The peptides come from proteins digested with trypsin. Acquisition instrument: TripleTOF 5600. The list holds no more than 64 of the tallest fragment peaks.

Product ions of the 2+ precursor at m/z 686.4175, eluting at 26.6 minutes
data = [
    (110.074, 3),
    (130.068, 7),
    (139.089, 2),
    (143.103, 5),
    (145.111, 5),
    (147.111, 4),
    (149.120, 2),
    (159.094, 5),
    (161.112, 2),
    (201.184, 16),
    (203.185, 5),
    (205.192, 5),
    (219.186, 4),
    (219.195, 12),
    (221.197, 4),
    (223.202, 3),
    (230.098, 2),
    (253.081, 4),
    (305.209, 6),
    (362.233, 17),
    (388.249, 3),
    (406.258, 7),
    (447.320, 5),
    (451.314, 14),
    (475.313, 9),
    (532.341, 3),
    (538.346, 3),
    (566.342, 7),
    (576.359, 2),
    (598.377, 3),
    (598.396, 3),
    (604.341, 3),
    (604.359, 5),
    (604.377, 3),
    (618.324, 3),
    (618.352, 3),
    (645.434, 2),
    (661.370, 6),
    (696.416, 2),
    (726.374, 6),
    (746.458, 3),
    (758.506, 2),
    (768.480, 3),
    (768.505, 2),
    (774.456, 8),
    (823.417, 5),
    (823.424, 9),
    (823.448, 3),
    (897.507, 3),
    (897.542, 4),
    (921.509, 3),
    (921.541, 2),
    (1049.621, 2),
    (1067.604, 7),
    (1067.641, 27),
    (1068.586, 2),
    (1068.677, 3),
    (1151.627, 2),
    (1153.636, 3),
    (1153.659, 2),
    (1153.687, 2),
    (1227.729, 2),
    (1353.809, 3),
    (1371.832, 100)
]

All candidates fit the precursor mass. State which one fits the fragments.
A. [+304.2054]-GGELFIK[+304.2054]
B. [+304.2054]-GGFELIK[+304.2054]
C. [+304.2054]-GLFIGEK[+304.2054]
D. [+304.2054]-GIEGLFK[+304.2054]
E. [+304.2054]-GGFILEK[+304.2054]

Selected: D, [+304.2054]-GIEGLFK[+304.2054]. Matching b and y ions: 4 for A, 3 for B, 5 for C, 10 for D and 3 for E.

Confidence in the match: near certain, 99%
Fragment ions:
whole tag	305.21
b1	362.23
a2	447.32
y1	451.31
b2	475.31
a3	576.36
y2	598.40
b3	604.36
b4	661.37
y4	768.48
b5	774.46
y5	897.54
b6	921.54
precursor	1371.83